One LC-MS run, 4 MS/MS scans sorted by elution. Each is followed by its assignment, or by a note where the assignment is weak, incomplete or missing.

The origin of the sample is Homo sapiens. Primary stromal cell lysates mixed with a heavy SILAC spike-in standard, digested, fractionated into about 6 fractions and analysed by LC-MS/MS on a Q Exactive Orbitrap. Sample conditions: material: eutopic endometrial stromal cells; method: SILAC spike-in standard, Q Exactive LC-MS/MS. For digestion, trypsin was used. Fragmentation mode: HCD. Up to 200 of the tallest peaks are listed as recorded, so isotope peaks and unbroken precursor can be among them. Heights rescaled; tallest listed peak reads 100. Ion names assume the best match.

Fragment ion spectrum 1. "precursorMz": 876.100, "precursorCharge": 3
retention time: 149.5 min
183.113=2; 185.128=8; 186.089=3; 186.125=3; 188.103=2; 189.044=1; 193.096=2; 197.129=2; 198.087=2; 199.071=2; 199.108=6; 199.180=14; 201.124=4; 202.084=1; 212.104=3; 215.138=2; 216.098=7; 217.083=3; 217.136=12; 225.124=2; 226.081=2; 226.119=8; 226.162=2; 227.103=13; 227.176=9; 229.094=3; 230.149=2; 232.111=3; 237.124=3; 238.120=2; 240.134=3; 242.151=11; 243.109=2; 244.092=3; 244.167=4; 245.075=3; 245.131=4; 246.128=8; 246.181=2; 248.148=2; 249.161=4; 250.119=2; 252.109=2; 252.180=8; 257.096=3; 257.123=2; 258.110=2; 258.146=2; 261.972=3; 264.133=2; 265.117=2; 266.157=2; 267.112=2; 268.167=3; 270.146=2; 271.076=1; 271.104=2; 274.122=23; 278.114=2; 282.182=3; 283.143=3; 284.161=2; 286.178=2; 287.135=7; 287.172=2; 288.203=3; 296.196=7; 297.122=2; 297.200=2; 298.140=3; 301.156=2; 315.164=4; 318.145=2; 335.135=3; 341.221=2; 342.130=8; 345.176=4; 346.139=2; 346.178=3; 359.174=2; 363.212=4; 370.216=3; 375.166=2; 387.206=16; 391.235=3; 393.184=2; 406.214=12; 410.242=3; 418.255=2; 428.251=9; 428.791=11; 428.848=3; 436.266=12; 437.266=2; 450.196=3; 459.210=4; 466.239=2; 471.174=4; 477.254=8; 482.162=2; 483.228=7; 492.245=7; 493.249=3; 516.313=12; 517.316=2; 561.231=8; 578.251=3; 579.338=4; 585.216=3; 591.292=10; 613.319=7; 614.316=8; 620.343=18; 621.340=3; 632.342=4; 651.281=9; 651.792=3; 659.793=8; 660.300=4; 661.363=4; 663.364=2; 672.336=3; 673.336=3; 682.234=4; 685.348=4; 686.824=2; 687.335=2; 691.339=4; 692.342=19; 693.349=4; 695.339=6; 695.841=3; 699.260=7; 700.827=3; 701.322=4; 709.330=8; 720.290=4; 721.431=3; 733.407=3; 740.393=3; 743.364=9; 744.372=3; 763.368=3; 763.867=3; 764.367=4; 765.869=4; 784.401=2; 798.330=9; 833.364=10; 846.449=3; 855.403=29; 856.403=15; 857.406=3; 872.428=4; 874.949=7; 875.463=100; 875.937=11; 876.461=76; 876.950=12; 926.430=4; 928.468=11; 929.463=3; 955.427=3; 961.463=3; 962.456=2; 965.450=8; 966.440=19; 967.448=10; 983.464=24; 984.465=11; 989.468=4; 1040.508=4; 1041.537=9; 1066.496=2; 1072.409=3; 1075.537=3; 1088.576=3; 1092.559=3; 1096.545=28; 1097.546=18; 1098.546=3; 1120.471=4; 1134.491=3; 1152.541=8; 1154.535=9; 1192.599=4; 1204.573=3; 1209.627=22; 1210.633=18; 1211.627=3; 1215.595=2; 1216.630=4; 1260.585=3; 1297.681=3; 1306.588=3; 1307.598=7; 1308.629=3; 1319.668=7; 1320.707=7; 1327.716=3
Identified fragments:
m/z 246.181: y2 +VK
m/z 406.214: y3 +C[Carbamidomethyl]
m/z 477.254: y4 +A
m/z 591.292: y5 +N
m/z 692.342: y6 +T
m/z 855.403: y7 +Y
m/z 983.464: y8 +Q
m/z 1096.545: y9 +I
m/z 1209.627: y10 +L
m/z 230.149: b2 +KT
m/z 345.176: b3 +D
m/z 492.245: b4 +F
m/z 620.343: b5 +K
m/z 846.449: b7 +PE
m/z 961.463: b8 +D
m/z 659.793: b11^2 +ENN
m/z 709.330: b12^2 +V
m/z 765.869: b13^2 +L
m/z 1075.537: b18^2
m/z 965.450: y8-H2O
m/z 966.440: y8-NH3
m/z 483.228: y8-H2O^2
m/z 1192.599: y10-NH3
m/z 651.281: b11-NH3^2
m/z 700.827: b12-NH3^2
m/z 287.135: int(TNA)
m/z 342.130: int(PED)
m/z 450.196: int(YTNA)
m/z 471.174: int(PEDE)
m/z 585.216: int(PEDEN)
m/z 699.260: int(PEDENN)
m/z 493.249: b4 M+1
m/z 660.300: b11^2 M+1
m/z 693.349: y6 M+1
m/z 856.403: y7 M+1
m/z 857.406: y7 M+2
m/z 967.448: y8-NH3 M+1
m/z 984.465: y8 M+1
m/z 1097.546: y9 M+1
m/z 1098.546: y9 M+2
m/z 1210.633: y10 M+1
m/z 1211.627: y10 M+2
Assignment: KTDFKPEDENNVLIQYTNAC[Carbamidomethyl]VK (confidence 99%)
Calculated monoisotopic mass: 2625.2745 Da; Bonds covered: 16 of 21; Neutral mass: 2625.278 Da

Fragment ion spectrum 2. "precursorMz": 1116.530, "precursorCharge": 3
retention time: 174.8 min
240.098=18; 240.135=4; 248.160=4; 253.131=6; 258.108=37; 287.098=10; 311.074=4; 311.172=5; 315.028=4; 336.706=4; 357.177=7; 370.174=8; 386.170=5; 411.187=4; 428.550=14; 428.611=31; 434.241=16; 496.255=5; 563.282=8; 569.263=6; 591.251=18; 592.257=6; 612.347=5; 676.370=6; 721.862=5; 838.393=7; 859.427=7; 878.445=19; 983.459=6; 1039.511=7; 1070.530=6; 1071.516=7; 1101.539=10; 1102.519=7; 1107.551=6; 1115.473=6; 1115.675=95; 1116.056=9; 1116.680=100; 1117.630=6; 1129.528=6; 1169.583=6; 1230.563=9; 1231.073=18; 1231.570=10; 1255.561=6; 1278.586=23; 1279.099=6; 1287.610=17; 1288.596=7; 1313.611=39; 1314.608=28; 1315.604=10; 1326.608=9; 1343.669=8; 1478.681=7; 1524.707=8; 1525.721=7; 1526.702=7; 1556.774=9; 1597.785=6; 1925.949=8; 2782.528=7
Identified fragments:
m/z 248.160: y2 +TK
m/z 434.241: y3 +W
m/z 563.282: y4 +E
m/z 676.370: y5 +L
m/z 1101.539: y10
m/z 1313.611: y12 +PD
m/z 1925.949: y18
m/z 1071.516: y20^2 +SE
m/z 1231.073: y23^2 +GFD
m/z 1287.610: y24^2 +L
m/z 859.427: y8-H2O
m/z 1278.586: y24-H2O^2
m/z 1478.681: y28-NH3^2
m/z 258.108: b3-H2O
m/z 357.177: b4-H2O
m/z 1255.561: b25-H2O^2
m/z 287.098: int(GND)
m/z 386.170: int(VGND)
m/z 1231.570: y23^2 M+1
m/z 1314.608: y12 M+1
m/z 1315.604: y12 M+2
Assignment: TSSVGNDILGFDSEGN[Deamidated]VVNKPDSHGGSLEWTK (confidence 45%); else TSSVGNDILGFDSEGNVVN[Deamidated]KPDSHGGSLEWTK (confidence 40%)
Positional isomers that this scan does not fully resolve.
Neutral mass: 3346.568 Da

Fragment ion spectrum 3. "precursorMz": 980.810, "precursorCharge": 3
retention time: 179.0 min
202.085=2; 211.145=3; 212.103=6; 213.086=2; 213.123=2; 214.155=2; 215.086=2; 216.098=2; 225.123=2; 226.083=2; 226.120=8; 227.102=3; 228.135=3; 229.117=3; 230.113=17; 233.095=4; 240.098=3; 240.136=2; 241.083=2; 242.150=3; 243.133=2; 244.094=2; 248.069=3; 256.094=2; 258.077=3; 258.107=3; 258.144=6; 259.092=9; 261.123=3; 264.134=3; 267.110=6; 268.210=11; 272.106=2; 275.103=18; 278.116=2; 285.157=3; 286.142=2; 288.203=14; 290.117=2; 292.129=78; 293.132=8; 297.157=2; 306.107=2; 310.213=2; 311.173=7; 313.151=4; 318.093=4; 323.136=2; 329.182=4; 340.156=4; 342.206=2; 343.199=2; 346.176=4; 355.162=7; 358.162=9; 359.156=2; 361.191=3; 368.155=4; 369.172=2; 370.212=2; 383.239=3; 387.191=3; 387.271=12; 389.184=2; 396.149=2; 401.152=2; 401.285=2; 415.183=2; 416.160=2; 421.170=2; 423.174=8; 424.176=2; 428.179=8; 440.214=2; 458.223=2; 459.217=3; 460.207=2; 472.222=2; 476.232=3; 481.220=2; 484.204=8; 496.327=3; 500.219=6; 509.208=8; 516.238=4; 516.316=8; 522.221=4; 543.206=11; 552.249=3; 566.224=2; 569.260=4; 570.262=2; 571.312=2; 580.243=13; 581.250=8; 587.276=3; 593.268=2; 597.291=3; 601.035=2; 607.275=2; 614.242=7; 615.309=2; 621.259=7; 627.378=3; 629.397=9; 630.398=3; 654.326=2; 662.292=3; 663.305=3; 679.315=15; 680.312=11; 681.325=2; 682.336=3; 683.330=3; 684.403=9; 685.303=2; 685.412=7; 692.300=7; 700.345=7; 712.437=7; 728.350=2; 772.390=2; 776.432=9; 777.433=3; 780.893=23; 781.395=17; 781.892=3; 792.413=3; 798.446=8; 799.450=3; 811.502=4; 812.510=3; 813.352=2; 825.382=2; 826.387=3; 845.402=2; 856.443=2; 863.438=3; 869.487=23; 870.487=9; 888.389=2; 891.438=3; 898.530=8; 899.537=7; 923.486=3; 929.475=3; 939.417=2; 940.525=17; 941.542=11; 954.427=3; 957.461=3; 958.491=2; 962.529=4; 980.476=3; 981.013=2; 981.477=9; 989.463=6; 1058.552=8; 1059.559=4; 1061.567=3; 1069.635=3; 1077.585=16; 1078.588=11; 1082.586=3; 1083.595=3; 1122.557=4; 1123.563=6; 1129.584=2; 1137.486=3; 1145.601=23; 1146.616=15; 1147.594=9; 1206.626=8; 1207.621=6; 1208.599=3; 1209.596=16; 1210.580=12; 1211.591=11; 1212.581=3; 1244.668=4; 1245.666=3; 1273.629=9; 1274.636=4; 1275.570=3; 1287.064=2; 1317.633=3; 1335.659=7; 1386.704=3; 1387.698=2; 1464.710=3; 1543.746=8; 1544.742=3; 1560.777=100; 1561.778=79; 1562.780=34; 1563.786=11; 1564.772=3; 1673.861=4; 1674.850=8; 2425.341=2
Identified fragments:
m/z 288.203: y2 +LR
m/z 401.285: y3 +L
m/z 627.378: y5 +PE
m/z 684.403: y6 +G
m/z 798.446: y7 +N
m/z 869.487: y8 +A
m/z 940.525: y9 +A
m/z 1077.585: y10 +H
m/z 1206.626: y11 +E
m/z 1335.659: y12 +E
m/z 1560.777: y14 +PQ
m/z 780.893: y14^2
m/z 1673.861: y15 +I
m/z 1208.599: y22^2
m/z 292.129: b2 +YQ
m/z 423.174: b3 +M
m/z 923.486: y9-NH3
m/z 1317.633: y12-H2O
m/z 1543.746: y14-NH3
m/z 772.390: y14-NH3^2
m/z 275.103: b2-NH3
m/z 662.292: b6-H2O
m/z 264.134: a2
m/z 980.476: p^3
m/z 211.145: int(IP)
m/z 212.103: int(TQ-H2O)
m/z 214.155: int(QI-CO)
m/z 215.086: int(MT-H2O)
m/z 225.123: int(EL-H2O)
m/z 226.120: int(PQ)
m/z 227.102: int(PE)
m/z 229.117: int(VE)
m/z 230.113: int(TQ)
m/z 233.095: int(MT)
m/z 240.098: int(QE-H2O)
m/z 240.136: int(TGV-H2O)
m/z 241.083: int(EE-H2O)
m/z 242.150: int(QI)
m/z 243.133: int(EL)
m/z 258.107: int(QE)
m/z 258.144: int(TGV)
m/z 259.092: int(EE)
m/z 267.110: int(EH)
m/z 272.106: int(MTG-H2O)
m/z 286.142: int(GVE)
m/z 290.117: int(MTG)
m/z 311.173: int(VTQ-H2O)
m/z 329.182: int(VTQ)
m/z 343.199: int(TQI)
m/z 355.162: int(PQE)
m/z 358.162: int(VEE)
m/z 389.184: int(MTGV)
m/z 396.149: int(EEH)
m/z 415.183: int(GVEE)
m/z 458.223: int(EVTQ)
m/z 484.204: int(PQEE)
m/z 621.259: int(PQEEH)
m/z 692.300: int(PQEEHA)
m/z 293.132: b2 M+1
m/z 424.176: b3 M+1
m/z 685.412: y6 M+1
m/z 781.395: y14^2 M+1
m/z 781.892: y14^2 M+2
m/z 799.450: y7 M+1
m/z 870.487: y8 M+1
m/z 1078.588: y10 M+1
m/z 1207.621: y11 M+1
m/z 1544.742: y14-NH3 M+1
m/z 1561.778: y14 M+1
m/z 1562.780: y14 M+2
m/z 1563.786: y14 M+3
m/z 1674.850: y15 M+1
Assignment: YQMTGVEEVTQIPQEEHAANGPELLR with an M+1 precursor (confidence 90%)
Calculated monoisotopic mass: 2938.4131 Da; Bonds covered: 15 of 25; Neutral mass: 2939.408 Da (M+1 peak)

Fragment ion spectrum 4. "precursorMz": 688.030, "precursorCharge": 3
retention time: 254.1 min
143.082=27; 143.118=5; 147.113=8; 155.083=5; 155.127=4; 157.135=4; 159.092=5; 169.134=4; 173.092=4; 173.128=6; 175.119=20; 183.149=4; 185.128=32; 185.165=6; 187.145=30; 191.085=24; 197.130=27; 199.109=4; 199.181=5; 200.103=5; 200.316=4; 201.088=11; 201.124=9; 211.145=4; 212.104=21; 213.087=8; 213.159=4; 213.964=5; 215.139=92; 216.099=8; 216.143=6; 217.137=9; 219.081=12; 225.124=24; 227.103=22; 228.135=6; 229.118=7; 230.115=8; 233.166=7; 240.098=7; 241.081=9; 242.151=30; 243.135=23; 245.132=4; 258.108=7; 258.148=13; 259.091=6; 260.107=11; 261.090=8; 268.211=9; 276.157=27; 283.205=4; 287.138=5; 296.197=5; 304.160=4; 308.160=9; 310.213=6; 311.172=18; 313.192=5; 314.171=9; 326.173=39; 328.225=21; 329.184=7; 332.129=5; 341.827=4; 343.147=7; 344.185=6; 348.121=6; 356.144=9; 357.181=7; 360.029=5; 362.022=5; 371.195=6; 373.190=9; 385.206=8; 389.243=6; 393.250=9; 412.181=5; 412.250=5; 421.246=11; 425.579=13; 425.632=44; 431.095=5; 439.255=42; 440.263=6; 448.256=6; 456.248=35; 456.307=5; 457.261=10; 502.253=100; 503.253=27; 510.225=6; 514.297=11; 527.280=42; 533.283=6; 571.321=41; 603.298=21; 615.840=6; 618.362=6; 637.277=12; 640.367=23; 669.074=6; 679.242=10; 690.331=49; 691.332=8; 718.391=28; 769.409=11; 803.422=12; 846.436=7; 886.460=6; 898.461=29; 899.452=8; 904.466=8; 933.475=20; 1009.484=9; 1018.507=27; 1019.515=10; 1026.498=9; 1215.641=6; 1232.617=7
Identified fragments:
m/z 147.113: y1 +K
m/z 276.157: y2 +E
m/z 502.253: y4 +PE
m/z 603.298: y5 +T
m/z 690.331: y6 +S
m/z 803.422: y7 +L
m/z 904.466: y8 +T
m/z 1018.507: y9 +N
m/z 243.135: b2 +EI
m/z 344.185: b3 +T
m/z 457.261: b4 +L
m/z 258.148: y2-H2O
m/z 886.460: y8-H2O
m/z 225.124: b2-H2O
m/z 326.173: b3-H2O
m/z 439.255: b4-H2O
m/z 215.139: a2
m/z 310.213: int(ITL-H2O)
m/z 311.172: int(TLN-H2O)
m/z 328.225: int(ITL)
m/z 329.184: int(TLN)
m/z 356.144: int(PEE)
m/z 373.190: int(LMQ)
m/z 216.143: a2 M+1
m/z 440.263: b4-H2O M+1
m/z 503.253: y4 M+1
m/z 691.332: y6 M+1
m/z 1019.515: y9 M+1
Assignment: EITLLMQTLNTLSTPEEK with an M+1 precursor (confidence 85%)
Calculated monoisotopic mass: 2060.0711 Da; Bonds covered: 11 of 17; Neutral mass: 2061.068 Da (M+1 peak)